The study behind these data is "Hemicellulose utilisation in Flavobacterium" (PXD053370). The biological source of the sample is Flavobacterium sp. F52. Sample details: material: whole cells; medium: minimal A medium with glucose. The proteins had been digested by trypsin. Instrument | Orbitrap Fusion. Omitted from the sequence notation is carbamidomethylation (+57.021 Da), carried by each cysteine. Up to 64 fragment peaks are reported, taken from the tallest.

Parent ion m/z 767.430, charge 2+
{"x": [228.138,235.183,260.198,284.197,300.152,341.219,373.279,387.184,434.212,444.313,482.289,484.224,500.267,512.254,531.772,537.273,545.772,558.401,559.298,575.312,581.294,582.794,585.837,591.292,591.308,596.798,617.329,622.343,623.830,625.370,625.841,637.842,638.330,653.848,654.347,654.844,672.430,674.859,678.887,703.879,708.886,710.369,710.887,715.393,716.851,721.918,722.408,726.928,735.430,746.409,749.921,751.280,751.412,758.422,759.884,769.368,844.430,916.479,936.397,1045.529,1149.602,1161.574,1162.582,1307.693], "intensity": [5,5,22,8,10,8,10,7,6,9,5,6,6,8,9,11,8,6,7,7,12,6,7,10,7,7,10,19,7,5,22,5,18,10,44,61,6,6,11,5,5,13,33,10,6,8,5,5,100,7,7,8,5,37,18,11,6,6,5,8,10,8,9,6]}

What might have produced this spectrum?
1. LIGTDSKM[Oxidation]DIALLK, confident

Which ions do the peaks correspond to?
260.198  y2+ +LK
373.279  y3+ +L
444.313  y4+ +A
672.430  y6+ +DI
1149.602  y10+
575.312  y10++
625.841  y11++ +T
1307.693  y12+ +G
654.347  y12++
710.887  y13++ +I
284.197  b3+ +LIG
500.267  b5+ +TD
715.393  b7+ +SK
545.772  b10++ +M[Oxidation]DI
1161.574  b11+ +A
581.294  b11++
637.842  b12++ +L
617.329  y11-NH3++
622.343  y12-CH4SO++
678.887  y13-CH4SO++
844.430  b8-H2O+
537.273  b10-NH3++
735.430  p-CH4SO++
758.422  p-H2O++
300.152  internal DIA
387.184  internal IGTD
654.844  y12++ M+1
1162.582  b11+ M+1

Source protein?
Protease (NU08_0005, A0A444W4D5, Flavobacterium anhuiense), residues 143 to 156 (not unique: other genes encoding it, 1).

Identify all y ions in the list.
y2, y3, y4, y6, y10, y11, y12 and y13.

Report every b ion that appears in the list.
b3, b5, b7, b10, b11 and b12.

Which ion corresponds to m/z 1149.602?
m/z 1149.602 = y10+; the last 10 residues (DSKMDIALLK), charge 1+.